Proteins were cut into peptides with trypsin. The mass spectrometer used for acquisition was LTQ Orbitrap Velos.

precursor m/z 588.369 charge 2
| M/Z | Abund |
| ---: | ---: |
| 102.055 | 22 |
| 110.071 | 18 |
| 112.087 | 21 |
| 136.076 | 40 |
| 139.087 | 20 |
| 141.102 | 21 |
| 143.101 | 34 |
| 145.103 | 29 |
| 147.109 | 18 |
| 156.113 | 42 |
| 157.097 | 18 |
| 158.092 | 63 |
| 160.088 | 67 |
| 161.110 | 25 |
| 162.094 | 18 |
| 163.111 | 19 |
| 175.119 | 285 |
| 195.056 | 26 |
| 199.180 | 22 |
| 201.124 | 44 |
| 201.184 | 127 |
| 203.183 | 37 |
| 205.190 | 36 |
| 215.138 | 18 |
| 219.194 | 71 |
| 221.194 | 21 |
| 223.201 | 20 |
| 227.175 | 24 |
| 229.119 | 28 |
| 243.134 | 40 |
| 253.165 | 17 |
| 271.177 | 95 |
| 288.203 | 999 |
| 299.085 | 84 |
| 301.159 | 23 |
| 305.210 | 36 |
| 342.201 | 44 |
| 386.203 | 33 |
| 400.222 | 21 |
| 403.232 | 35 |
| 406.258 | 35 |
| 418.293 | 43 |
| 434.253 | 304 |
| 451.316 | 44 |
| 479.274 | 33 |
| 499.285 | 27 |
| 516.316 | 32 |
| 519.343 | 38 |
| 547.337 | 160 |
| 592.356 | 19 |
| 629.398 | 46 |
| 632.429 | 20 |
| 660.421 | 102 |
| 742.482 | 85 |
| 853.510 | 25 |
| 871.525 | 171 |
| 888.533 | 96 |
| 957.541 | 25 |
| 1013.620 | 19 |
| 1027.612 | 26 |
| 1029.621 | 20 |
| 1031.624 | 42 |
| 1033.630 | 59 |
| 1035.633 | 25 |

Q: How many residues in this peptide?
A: It has 7 residues.

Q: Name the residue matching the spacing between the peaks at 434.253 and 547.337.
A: The difference is 113.084, which corresponds to leucine or isoleucine (L/I), residue mass 113.084.

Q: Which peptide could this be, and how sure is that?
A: (+304.21)-EILLDLR
ID confidence: 99%

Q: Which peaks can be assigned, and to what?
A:
102.055,imm(E)
112.087,imm(R-NH3)
158.092,y1-NH3
175.119,y1
199.180,internal IL-CO
201.124,internal LD-CO
227.175,internal IL
229.119,internal LD
271.177,y2-NH3
288.203,y2
305.210,whole tag
342.201,internal LLD
386.203,y3-NH3
403.232,y3
406.258,a1
434.253,b1
499.285,y4-NH3
516.316,y4
519.343,a2
547.337,b2
629.398,y5
632.429,a3
660.421,b3
742.482,y6
888.533,b5

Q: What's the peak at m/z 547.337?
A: m/z 547.337: b2, the first 2 residues (EI), charge 1+.